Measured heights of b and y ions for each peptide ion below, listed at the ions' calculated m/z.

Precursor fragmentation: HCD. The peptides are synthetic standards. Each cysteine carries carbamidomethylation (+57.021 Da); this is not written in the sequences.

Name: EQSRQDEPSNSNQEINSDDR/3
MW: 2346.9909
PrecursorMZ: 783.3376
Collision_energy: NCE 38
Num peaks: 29
175.119 52 y1
258.108 14 b2
290.146 91 y2
405.173 11 y3
437.188 4 b7 2+
485.715 1 b8 2+
492.205 29 y4
501.242 10 b4
529.231 4 b9 2+
586.252 1 b10 2+
606.248 90 y5
629.300 7 b5
629.768 4 b11 2+
719.332 92 y6
738.321 1 y13 2+
744.327 77 b6
750.819 1 b13 2+
848.374 69 y7
873.370 100 b7
976.433 30 y8
1045.952 3 y18 2+
1057.454 14 b9
1090.476 19 y9
1171.497 15 b10
1177.508 14 y10
1258.529 7 b11
1291.551 5 y11
1372.572 5 b12
1378.583 2 y12

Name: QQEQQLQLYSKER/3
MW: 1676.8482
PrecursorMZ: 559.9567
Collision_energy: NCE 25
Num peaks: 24
175.119 5 y1
257.124 11 b2
260.148 5 y4 2+
304.162 2 y2
341.680 17 y5 2+
386.167 10 b3
398.222 24 y6 2+
432.257 3 y3
462.251 42 y7 2+
514.226 4 b4
518.793 69 y8 2+
519.289 49 y4
582.822 69 y9 2+
642.284 8 b5
646.852 57 y10 2+
682.352 29 y5
711.373 100 y11 2+
755.368 3 b6
775.402 8 y12 2+
795.436 23 y6
883.427 3 b7
923.495 13 y7
996.511 1 b8
1036.579 2 y8

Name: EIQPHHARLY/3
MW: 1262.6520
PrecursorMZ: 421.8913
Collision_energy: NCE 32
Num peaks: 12
182.081 5 y1
243.134 1 b2
295.165 3 y2
330.185 27 y5 2+
398.714 69 y6 2+
447.241 32 y7 2+
451.266 8 y3
522.303 48 y4
541.796 1 b9 2+
659.362 100 y5
796.421 26 y6
893.474 4 y7

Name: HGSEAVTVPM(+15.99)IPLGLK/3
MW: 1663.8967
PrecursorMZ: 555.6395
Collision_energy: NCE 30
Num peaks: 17
147.113 8 y1
195.088 4 b2
282.120 1 b3
291.138 1 b6 2+
317.218 4 y3
341.661 14 b7 2+
411.162 5 b4
442.767 100 y8 2+
482.199 29 b5
492.302 2 y9 2+
527.355 37 y5
581.268 26 b6
640.439 12 y6
682.315 35 b7
781.384 16 b8
787.475 8 y7
884.527 85 y8

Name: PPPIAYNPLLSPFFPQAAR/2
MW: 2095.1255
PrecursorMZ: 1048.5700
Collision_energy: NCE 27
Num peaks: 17
175.119 10 y1
195.113 8 b2
405.250 17 b4
476.287 21 b5
542.305 34 y5
639.350 19 b6
753.393 14 b7
933.494 28 y8
951.517 18 y17 2+
1000.044 100 y18 2+
1020.526 38 y9
1076.614 26 b10
1133.610 16 y10
1343.747 72 y12
1457.790 18 y13
1620.853 10 y14
1691.890 13 y15

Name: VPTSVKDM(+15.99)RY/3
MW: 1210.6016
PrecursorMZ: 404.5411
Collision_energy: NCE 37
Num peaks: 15
182.081 5 y1
197.128 10 b2
338.182 16 y2
364.673 39 y5 2+
385.208 5 b4
414.208 22 y6 2+
457.724 31 y7 2+
485.218 100 y3
508.247 40 y8 2+
556.774 5 y9 2+
600.245 72 y4
728.340 79 y5
827.408 23 y6
914.440 23 y7
1015.488 13 y8

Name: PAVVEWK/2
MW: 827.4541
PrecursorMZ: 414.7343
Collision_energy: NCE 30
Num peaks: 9
147.113 49 y1
169.097 83 b2
268.166 42 b3
333.192 100 y2
462.235 26 y3
496.277 26 b5
561.303 44 y4
660.372 67 y5
731.409 98 y6

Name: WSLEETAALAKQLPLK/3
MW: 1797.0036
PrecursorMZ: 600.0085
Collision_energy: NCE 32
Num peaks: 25
147.113 40 y1
260.197 10 y2
274.119 32 b2
357.250 70 y3
363.747 5 y6 2+
399.266 8 y7 2+
455.808 10 y8 2+
470.334 13 y4
491.326 12 y9 2+
526.845 14 y10 2+
577.369 38 y11 2+
598.392 18 y5
641.890 55 y12 2+
706.411 77 y13 2+
721.388 4 b13 2+
726.487 27 y6
762.953 76 y14 2+
797.524 62 y7
806.469 100 y15 2+
826.456 9 b15 2+
910.608 34 y8
981.646 33 y9
1052.683 24 y10
1153.730 17 y11
1282.773 8 y12

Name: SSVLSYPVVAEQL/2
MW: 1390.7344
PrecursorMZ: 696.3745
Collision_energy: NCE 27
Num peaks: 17
132.102 17 y1
175.071 6 b2
260.160 45 y2
274.140 43 b3
387.224 18 b4
389.203 8 y3
460.240 20 y4
474.256 15 b5
559.309 21 y5
637.319 15 b6
755.430 100 y7
833.440 7 b8
918.493 30 y8
932.509 8 b9
1005.525 10 y9
1118.609 5 y10
1132.589 4 b11

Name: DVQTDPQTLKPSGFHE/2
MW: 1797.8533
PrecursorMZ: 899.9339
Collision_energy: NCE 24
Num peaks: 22
215.103 17 b2
285.119 23 y2
343.161 39 b3
444.209 17 b4
489.209 3 y4
559.236 33 b5
620.820 100 y11 2+
673.294 71 y6
678.333 11 y12 2+
728.857 28 y13 2+
792.886 39 y14 2+
801.389 32 y7
826.407 34 b15 2+
842.420 19 y15 2+
885.395 10 b8
914.473 10 y8
998.479 22 b9
1015.521 15 y9
1126.574 6 b10
1240.632 87 y11
1355.659 9 y12
1456.707 9 y13